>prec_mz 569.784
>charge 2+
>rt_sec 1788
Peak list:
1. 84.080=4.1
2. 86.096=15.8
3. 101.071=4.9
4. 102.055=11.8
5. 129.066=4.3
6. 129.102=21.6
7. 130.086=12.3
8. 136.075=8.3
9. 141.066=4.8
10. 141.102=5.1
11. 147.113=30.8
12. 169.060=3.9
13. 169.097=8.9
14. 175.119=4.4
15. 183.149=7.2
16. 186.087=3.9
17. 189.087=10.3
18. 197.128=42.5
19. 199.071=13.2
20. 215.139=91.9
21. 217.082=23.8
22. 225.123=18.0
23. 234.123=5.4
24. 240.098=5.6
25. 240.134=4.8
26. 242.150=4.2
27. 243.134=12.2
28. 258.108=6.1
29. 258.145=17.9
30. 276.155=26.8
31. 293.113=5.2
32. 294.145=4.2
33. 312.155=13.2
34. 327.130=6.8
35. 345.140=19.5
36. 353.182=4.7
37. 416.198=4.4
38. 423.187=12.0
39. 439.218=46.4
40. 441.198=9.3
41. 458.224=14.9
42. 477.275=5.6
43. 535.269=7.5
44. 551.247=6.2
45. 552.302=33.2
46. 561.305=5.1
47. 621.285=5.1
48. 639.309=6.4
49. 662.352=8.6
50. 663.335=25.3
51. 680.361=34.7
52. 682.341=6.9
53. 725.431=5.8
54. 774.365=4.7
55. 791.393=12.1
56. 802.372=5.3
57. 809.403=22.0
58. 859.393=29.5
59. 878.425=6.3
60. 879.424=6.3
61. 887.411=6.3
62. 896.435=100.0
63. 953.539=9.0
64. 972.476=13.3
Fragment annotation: 896.435 (y7); 215.139 (a2); 439.218 (y3); 680.361 (y5); 552.302 (y4); 147.113 (y1); 276.155 (y2); 663.335 (y5-NH3); 217.082 (int. SE); 809.403 (y6); 129.102 (y1-H2O); 345.140 (int. SEQ); 225.123 (b2-H2O); 258.145 (y2-H2O); 86.096 (imm L/I); 458.224 (int. LSEQ); 199.071 (int. SE-H2O); 312.155 (b3-H2O); 130.086 (y1-NH3); 243.134 (b2); 791.393 (y6-H2O); 102.055 (a1); 189.087 (int. SE-CO); 441.198 (b4-H2O); 662.352 (y5-H2O); 136.075 (imm Y); 682.341 (b6-H2O); 327.130 (int. SEQ-H2O); 879.424 (y7-H2O isotope); 878.425 (y7-H2O); 258.108 (int. EQ); 240.098 (int. EQ-H2O); 293.113 (int. YE); 101.071 (imm Q); 242.150 (int. QL); 84.080 (imm K-NH3)
Likeliest peptide: ELSEQLYEK
How sure: 0.99
Modified residues: none
Chemical formula: C50H79N11O19
Calculated mass: 1137.5554 Da
Share of listed intensity explained: 76%
Bond coverage: 7 of 8
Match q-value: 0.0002
Stretches of unproven order: E1-L2

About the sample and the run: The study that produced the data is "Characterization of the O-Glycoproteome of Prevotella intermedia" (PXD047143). Sample source (organism): Prevotella intermedia ATCC 25611 = DSM 20706. Experimental condition: strain: ATCC 25611. The proteins underwent trypsin digestion. Acquisition was done on Orbitrap Fusion Lumos.